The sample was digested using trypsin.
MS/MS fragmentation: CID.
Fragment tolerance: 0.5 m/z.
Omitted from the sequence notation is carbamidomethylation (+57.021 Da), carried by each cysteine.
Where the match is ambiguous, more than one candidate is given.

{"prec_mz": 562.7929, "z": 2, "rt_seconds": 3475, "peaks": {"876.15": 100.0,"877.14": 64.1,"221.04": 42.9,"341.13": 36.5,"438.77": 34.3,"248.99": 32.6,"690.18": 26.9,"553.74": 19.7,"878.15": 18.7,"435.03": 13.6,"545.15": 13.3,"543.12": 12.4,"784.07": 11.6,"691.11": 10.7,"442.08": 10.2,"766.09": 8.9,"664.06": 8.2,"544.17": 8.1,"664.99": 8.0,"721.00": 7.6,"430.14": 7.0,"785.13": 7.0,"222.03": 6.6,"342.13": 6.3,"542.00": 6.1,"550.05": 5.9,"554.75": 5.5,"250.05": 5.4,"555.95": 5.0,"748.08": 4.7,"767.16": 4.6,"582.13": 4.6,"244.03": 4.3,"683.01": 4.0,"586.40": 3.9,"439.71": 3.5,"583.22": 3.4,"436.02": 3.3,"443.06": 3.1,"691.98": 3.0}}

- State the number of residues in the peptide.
  9 residues long.

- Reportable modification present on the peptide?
  No, none to report.

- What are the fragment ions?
  y2+ +PK = 244.03 | y3+ +P = 341.13 | y4+ +T = 442.08 | y5+ +T = 543.12 | y6+ +F = 690.18 | y7+ +W = 876.15 | y7++ = 438.77 | b2+ +TF = 248.99 | b3+ +W = 435.03 | b4+ +F = 582.13 | b5+ +T = 683.01 | b6+ +T = 784.07 | b6-H2O+ = 766.09 | a2+ = 221.04 | prec-H2O++ = 553.74 | b3+ iso1 = 436.02 | y4+ iso1 = 443.06 | y6+ iso1 = 691.11 | b6-H2O+ iso1 = 767.16 | b6+ iso1 = 785.13 | y7+ iso1 = 877.14

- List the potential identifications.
  TFWFTTPPK - 99%

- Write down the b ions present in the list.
  b2, b3, b4, b5 and b6.